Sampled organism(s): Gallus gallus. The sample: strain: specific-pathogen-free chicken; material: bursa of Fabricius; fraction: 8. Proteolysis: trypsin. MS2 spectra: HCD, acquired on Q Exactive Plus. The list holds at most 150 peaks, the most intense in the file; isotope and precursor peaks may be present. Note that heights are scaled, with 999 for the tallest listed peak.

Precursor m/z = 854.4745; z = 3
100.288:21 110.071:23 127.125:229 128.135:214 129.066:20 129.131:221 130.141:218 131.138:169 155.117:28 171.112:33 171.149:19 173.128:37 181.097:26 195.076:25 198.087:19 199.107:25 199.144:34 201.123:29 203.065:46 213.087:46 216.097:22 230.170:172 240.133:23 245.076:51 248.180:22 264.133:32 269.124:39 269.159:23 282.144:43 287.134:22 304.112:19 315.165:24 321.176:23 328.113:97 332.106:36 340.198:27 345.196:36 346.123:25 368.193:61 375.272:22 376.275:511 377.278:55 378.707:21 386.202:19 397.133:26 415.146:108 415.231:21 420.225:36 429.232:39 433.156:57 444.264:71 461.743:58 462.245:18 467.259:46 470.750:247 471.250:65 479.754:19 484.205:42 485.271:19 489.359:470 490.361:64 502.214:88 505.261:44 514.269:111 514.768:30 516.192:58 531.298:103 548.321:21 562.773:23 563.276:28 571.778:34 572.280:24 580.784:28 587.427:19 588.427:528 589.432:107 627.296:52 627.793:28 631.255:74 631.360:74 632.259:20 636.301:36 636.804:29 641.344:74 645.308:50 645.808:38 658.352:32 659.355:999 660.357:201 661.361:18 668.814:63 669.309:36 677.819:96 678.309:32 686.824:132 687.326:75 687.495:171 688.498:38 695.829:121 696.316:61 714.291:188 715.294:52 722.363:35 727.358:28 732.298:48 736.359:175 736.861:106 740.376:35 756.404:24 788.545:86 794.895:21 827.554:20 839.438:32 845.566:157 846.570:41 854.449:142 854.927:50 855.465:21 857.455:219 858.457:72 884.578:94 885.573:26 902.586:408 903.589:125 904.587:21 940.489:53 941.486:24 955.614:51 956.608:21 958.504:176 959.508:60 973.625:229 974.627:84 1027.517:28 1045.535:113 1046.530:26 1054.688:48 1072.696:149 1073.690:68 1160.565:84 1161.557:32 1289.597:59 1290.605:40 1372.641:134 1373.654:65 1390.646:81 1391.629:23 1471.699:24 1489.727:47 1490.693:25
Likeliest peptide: [TMT6plex]-DVSQPTTSDETVVAGGTVVLK[TMT6plex] (99%)
Formula: C105[13C]8H191N25[15N]2O39
Precursor mass error: +0.6 ppm
Source protein: Cell adhesion molecule 3 (CADM3, A0A8V1A9X6)
Protein positions: 26-46
Assigned peaks: 127.125 reporter; 128.135 reporter; 129.066 int AG; 129.131 reporter; 130.141 reporter; 131.138 reporter; 171.112 int VA; 171.149 int VV-CO; 173.128 int TV-CO; 181.097 int PT-H2O; 198.087 int SQ-H2O; 199.107 int PT; 199.144 int VV; 201.123 int TV; 203.065 int SD; 216.097 int SQ; 230.170 intact tag; 245.076 int DE; 287.134 int AGGT; 304.112 int TSD; 315.165 int VSQ; 328.113 int DET-H2O; 332.106 int SDE; 345.196 b1; 346.123 int DET; 376.275 y1; 377.278 y1 iso1; 429.232 int ETVV; 433.156 int TSDE; 444.264 b2; 489.359 y2; 490.361 y2 iso1; 502.214 int PTTSD; 531.298 b3; 588.427 y3; 589.432 y3 iso1; 631.255 int PTTSDE; 631.360 a4; 632.259 int PTTSDE iso1; 641.344 b4-H2O; 659.355 b4; 660.357 b4 iso1; 661.361 b4 iso2; 687.495 y4; 688.498 y4 iso1; 756.404 b5; 788.545 y5; 827.554 y6-H2O; 839.438 b6-H2O; 845.566 y6; 846.570 y6 iso1; 857.455 b6; 858.457 b6 iso1; 884.578 y7-H2O; 885.573 y7-H2O iso1; 902.586 y7; 903.589 y7 iso1; 904.587 y7 iso2; 940.489 b7-H2O; 941.486 b7-H2O iso1; 955.614 y8-H2O; 958.504 b7; 959.508 b7 iso1; 973.625 y8; 974.627 y8 iso1; 1027.517 b8-H2O; 1045.535 b8; 1046.530 b8 iso1; 1054.688 y9-H2O; 1072.696 y9; 1073.690 y9 iso1; 1160.565 b9; 1289.597 b10; 1290.605 b10 iso1; 1372.641 b11-H2O; 1373.654 b11-H2O iso1; 1390.646 b11; 1471.699 b12-H2O; 1489.727 b12